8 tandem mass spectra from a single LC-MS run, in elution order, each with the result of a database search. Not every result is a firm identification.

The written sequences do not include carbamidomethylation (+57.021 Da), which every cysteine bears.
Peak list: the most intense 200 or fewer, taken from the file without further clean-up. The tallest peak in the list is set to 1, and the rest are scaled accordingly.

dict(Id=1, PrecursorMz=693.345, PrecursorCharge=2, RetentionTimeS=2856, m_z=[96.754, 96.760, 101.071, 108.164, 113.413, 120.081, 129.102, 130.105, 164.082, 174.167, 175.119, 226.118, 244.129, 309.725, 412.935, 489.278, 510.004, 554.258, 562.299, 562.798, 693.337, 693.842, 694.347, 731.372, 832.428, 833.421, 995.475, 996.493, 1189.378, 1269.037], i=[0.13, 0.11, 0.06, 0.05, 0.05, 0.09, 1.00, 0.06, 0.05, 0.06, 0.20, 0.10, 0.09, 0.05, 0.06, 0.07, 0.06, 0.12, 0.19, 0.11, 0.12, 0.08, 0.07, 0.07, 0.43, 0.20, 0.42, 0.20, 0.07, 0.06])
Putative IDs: {"FDKYTNQSQVR": "99%"}
Mods: none | Theoretical neutral mass: 1384.6735 Da | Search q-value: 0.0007 | Precursor neutral mass: 1384.675 Da
Marked peaks: y7+ 832.428, y8+ 995.475, y1+ 175.119, y9++ 562.299, b4+ 554.258, y9++ 13C 562.798, imm. F 120.081, y4+ 489.278, y6+ 731.372, imm. Q 101.071

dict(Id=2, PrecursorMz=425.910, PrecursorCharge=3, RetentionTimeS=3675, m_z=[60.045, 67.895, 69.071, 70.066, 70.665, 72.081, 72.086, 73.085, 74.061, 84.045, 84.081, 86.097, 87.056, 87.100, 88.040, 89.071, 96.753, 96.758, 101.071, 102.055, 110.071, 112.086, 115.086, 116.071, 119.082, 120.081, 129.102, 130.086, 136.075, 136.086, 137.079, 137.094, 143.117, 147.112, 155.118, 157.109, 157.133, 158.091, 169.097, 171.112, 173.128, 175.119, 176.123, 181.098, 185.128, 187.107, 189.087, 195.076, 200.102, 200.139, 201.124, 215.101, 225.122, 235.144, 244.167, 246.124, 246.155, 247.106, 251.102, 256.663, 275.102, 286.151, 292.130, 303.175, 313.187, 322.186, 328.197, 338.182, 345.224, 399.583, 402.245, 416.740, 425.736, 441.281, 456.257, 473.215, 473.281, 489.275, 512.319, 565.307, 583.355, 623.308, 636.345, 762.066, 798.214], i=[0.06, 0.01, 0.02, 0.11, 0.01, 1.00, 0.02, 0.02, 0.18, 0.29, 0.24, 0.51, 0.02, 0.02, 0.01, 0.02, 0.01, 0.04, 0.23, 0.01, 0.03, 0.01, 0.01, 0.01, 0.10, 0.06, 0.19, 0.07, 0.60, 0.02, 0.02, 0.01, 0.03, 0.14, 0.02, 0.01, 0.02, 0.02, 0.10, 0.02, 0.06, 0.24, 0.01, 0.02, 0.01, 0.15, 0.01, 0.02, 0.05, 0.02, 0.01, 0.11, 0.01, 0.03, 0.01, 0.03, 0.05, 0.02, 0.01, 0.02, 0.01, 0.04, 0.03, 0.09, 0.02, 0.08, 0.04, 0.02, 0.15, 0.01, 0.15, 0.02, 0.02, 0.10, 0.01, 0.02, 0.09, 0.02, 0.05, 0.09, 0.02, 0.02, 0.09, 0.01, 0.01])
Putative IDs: {"KAQLAAQYVQR": "99%"}
Mods: none | Theoretical neutral mass: 1274.7095 Da | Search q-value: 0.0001 | Precursor neutral mass: 1274.708 Da
Marked peaks: imm. V 72.081, imm. Y 136.075, imm. L/I 86.097, imm. Q-NH3 84.045, y1+ 175.119, imm. K-NH3 84.081, imm. Q 101.071, y3+ 402.245, b4+ 441.281, y2+ 303.175, y4+ 565.307, b5+ 512.319, int(AQ) 200.102, y2-NH3+ 286.151, b3+ 328.197, int(QY) 292.130, int(AQL) 313.187, imm. Y 13C 137.079, imm. L/I 13C 87.100, int(LA-CO) 157.133, y1-NH3+ 158.091, b2+ 200.139, imm. V 13C 73.085, b6+ 583.355, b5++ 256.663, imm. R-NH3 112.086, y1+ 13C 176.123, int(LA) 185.128, y1-H2O+ 157.109

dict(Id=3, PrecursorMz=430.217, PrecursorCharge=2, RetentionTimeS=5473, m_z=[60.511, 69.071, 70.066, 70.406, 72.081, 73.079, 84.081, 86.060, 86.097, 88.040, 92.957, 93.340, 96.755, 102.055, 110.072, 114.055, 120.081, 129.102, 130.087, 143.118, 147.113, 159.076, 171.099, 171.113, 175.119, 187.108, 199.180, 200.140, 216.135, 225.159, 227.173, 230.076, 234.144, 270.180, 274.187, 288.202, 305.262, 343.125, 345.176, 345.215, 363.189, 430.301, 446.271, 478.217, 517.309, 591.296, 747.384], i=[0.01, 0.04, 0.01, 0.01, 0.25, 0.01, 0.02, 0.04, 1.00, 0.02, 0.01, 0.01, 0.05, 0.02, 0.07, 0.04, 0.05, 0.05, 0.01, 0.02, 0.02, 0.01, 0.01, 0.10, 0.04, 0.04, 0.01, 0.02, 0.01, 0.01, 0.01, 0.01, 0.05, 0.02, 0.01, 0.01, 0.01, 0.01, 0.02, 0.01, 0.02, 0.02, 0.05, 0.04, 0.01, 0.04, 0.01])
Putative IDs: {"(+42.01)-ADNAASLR": "98%"}
Mods: acetylation on the N-terminus | Theoretical neutral mass: 858.4195 Da | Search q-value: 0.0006 | Precursor neutral mass: 858.419 Da
Marked peaks: imm. L/I 86.097, y4+ 446.271, b1+ 114.055, a1+ 86.060, y1+ 175.119, imm. D 88.040, int(AS) 159.076, y5+ 517.309, b3+ 343.125, y2+ 288.202, int(DN) 230.076
Looks chimeric with: IGVLDESK/2 at m/z 430.74, with y1+ 147.113, b2+ 171.113, y2+ 234.144, b3+ 270.180, y3+ 363.189, y4+ 478.217, y5+ 591.296, y7+ 747.384

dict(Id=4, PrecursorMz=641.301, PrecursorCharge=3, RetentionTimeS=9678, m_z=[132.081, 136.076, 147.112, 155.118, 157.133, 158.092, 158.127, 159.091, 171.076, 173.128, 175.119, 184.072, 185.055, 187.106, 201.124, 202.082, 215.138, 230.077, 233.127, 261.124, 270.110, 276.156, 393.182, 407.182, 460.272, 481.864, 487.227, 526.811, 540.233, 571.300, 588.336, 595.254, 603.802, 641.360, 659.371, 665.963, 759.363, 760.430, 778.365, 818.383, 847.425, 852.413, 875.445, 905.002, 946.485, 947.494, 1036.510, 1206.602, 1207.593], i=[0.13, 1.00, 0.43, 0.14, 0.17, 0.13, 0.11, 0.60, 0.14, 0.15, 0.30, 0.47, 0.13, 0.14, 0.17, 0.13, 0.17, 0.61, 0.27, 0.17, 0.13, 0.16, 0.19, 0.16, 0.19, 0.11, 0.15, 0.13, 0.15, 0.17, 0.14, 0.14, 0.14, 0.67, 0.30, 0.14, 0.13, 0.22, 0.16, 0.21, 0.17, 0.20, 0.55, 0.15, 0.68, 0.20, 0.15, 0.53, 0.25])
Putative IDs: {"NDDGKWPYADTAQAIEK": "99%"}
Mods: none | Theoretical neutral mass: 1920.8854 Da | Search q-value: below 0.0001 | Precursor neutral mass: 1920.881 Da
Marked peaks: imm. Y 136.076, y9+ 946.485, b2+ 230.077, imm. W 159.091, y8+ 875.445, y11+ 1206.602, y1+ 147.112, y6+ 659.371, int(PY-CO) 233.127, y7+ 760.430, y9+ 13C 947.494, y4+ 460.272, y5-NH3+ 571.300, int(PY) 261.124, b7++ 407.182, y2+ 276.156, int(DGKW) 487.227, y5+ 588.336, y11++ 603.802, a2+ 202.082

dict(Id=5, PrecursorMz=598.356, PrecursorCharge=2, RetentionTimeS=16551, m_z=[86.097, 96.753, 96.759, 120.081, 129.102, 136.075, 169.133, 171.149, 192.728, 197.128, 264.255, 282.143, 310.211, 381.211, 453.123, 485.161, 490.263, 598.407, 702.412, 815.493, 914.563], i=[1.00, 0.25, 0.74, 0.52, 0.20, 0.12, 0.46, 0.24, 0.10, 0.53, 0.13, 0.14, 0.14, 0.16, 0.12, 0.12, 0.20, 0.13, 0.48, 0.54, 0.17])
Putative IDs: {"(+42.01)-AAPVLVLSQGAK": "90%"}
Mods: acetylation on the N-terminus | Theoretical neutral mass: 1194.6972 Da | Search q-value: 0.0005 | Precursor neutral mass: 1194.697 Da
Marked peaks: imm. L/I 86.097, y8+ 815.493, int(PV) 197.128, y7+ 702.412, int(PV-CO) 169.133, y1-H2O+ 129.102, y5+ 490.263, y9+ 914.563, b4+ 381.211, b3+ 282.143, int(PVL) 310.211

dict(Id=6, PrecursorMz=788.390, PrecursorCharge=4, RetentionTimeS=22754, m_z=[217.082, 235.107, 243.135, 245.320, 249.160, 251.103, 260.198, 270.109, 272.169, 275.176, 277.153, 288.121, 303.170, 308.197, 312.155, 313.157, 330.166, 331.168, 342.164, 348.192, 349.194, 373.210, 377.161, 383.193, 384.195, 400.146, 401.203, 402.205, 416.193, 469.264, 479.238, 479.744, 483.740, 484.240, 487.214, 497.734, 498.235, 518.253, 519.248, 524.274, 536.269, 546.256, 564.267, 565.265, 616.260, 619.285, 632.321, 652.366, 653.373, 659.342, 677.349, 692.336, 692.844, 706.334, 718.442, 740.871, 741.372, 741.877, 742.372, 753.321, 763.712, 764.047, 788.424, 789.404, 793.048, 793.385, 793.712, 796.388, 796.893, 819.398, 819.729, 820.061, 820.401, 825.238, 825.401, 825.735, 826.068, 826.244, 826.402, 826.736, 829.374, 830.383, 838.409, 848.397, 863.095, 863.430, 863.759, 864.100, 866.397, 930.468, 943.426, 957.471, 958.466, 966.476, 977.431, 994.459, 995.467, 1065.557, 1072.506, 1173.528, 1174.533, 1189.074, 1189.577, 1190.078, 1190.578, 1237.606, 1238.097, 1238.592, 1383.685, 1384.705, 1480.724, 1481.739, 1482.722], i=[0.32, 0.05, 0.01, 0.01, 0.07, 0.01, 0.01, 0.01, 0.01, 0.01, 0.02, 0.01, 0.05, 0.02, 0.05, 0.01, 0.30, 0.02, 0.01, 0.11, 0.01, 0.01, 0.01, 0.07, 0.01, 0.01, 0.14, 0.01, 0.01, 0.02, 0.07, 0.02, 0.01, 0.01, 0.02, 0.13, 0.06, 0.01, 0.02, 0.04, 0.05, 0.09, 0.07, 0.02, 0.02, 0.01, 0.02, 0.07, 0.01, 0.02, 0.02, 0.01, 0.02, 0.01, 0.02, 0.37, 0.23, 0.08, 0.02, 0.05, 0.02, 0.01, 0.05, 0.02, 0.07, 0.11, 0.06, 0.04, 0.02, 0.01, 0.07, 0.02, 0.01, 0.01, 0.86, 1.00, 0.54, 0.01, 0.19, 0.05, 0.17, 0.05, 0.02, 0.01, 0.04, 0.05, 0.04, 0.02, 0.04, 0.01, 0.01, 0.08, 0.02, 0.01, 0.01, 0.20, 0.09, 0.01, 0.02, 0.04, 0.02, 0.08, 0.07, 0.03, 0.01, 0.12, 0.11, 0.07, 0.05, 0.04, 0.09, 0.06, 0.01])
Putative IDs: {"SELAYLPPYEEHLQPPLTDKPCRPNW": "99%"}
Mods: only the fixed ones | Theoretical neutral mass: 3149.5281 Da | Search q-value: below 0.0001 | Precursor neutral mass: 3149.531 Da
Marked peaks: y20+++ 13C 825.735, y20+++ 825.401, y20+++ 13C2 826.068, y12++ 740.871, b2+ 217.082, b3+ 330.166, y12++ 13C 741.372, y20+++ 13C3 826.402, y6+ 829.374, b4+ 401.203, y20++ 1237.606, y20++ 13C 1238.097, y19+++ 13C 793.385, int(LAY) 348.192, y12+ 1480.724, b5-H2O+ 546.256, y12++ 13C2 741.877, y7+ 957.471, y19++ 1189.074, b4-H2O+ 383.193, y19++ 13C 1189.577, b5+ 564.267, y20++ 13C2 1238.592, int(YL-CO) 249.160, y7++ 479.238, y19+++ 793.048, int(PPLTDK) 652.366, y19+++ 13C2 793.712, y12+ 13C 1481.739, y6+ 13C 830.383, y21+++ 13C 863.430, int(AY) 235.107, b3-H2O+ 312.155, int(PPYEEH) 753.321, y11+ 1383.685, a5+ 536.269, y13-NH3++ 796.388, y21+++ 13C2 863.759, y21+++ 863.095, int(PPLTD) 524.274, y19++ 13C2 1190.078, b3+ 13C 331.168, int(YL) 277.153, int(PPYEE) 616.260, b6+ 677.349, y21+++ 13C3 864.100, int(LPP) 308.197, y13-NH3++ 13C 796.893, y7+ 13C 958.466, b6-H2O+ 659.342, y12++ 13C3 742.372, y8+ 1072.506, y7++ 13C 479.744, y19++ 13C3 1190.578, int(EL) 243.135, int(PPLTDK) 13C 653.373, b4+ 13C 402.205, b4-H2O+ 13C 384.195, int(LAY) 13C 349.194, a4+ 373.210, y3+ 416.193, y11++ 692.336, b3-H2O+ 13C 313.157

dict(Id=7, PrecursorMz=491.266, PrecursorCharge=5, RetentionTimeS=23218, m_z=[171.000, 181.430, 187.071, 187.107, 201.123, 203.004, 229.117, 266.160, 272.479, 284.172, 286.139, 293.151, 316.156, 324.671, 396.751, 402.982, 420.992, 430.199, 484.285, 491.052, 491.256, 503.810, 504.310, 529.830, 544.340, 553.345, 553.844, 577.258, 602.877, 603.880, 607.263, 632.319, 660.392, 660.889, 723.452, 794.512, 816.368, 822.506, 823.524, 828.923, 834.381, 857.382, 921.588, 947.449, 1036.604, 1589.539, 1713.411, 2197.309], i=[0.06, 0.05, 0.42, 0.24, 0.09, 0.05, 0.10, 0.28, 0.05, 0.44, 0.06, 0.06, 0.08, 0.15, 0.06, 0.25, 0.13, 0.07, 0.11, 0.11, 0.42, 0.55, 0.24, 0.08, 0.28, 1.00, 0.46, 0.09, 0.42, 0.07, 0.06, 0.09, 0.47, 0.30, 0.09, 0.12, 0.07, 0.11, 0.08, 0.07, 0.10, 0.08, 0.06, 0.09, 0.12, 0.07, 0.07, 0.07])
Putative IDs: {"DADGLHFTYLDVVGRPVISIHK": "90%"}
Mods: none | Theoretical neutral mass: 2451.2910 Da | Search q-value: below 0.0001 | Precursor neutral mass: 2451.294 Da
Marked peaks: y10++ 553.345, y9++ 503.810, y12++ 660.392, y10++ 13C 553.844, y2+ 284.172, b2+ 187.071, y11++ 602.877, y12++ 13C 660.889, y2-H2O+ 266.160, y10-H2O++ 544.340, y9++ 13C 504.310, y4+ 484.285, int(LD) 229.117, int(IS) 201.123, b8+ 857.382, int(DGL) 286.139

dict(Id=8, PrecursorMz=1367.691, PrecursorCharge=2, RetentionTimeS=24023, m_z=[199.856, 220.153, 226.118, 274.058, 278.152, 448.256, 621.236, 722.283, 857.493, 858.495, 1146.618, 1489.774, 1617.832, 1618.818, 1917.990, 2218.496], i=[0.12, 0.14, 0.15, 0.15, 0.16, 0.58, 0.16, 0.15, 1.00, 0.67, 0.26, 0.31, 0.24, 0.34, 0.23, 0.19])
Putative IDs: {"SGLSLNDMSLVEVNEAFAPQALAVMK": "60%"}
Precursor neutral mass: 2733.367 Da
Marked peaks: y8+ 857.493, y8+ 13C 858.495, y4+ 448.256, y11+ 1146.618, y15+ 1617.832, y2+ 278.152, int(PQ) 226.118

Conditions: Biological source: Trichoplax sp. H2. The sample: material: whole animals. Proteins were subjected to digestion with trypsin. Fragment spectra were generated by HCD and measured on Q Exactive.